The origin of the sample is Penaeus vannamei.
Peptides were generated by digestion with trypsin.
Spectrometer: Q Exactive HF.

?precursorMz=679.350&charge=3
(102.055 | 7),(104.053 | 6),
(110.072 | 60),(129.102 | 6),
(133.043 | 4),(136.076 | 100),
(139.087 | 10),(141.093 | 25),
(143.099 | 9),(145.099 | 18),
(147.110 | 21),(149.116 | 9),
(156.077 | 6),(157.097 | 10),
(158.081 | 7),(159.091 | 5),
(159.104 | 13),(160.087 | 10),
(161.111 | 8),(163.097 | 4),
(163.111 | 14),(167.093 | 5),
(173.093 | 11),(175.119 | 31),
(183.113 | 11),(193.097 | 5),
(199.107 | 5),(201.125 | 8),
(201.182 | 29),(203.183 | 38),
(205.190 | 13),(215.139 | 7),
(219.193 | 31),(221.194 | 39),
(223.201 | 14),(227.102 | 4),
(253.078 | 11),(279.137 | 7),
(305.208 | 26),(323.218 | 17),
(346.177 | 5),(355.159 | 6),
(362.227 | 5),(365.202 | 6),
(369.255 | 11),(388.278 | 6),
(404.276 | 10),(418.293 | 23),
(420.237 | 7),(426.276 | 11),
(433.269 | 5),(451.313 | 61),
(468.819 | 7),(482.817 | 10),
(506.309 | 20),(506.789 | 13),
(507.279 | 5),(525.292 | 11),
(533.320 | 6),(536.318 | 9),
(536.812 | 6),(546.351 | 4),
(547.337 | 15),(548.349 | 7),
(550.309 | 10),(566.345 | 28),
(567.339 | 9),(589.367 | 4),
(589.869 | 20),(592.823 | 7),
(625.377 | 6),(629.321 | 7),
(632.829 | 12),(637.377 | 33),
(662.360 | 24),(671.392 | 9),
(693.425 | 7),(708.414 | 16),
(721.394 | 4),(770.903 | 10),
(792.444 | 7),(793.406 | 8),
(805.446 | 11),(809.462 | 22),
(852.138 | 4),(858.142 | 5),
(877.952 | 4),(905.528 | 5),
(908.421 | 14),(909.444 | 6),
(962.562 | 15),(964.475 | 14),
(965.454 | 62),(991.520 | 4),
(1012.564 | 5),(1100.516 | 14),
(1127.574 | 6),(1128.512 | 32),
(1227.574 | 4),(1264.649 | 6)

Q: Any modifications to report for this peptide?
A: Yes, it carries an iTRAQ 8-plex tag on the N-terminus and an iTRAQ 8-plex tag on K13.

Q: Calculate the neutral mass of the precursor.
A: The calculation (m/z − 1.00728) × 3 returns 2035.028 Da.

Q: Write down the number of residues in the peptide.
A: It contains 13 residues.

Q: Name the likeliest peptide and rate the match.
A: {"[+304.2054]-LEDMDGYVTAADK[+304.2054]": 0.99}

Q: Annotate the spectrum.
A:
102.055,imm E
104.053,imm M
136.076,imm Y
305.208,cleaved tag
418.293,b1
451.313,y1
547.337,b2
566.345,y2
637.377,y3
662.360,b3
708.414,y4
792.444,y5-NH3
793.406,b4
809.462,y5
908.421,b5
965.454,b6
1100.516,a7
1128.512,b7
1227.574,b8

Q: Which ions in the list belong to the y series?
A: y1, y2, y3, y4 and y5.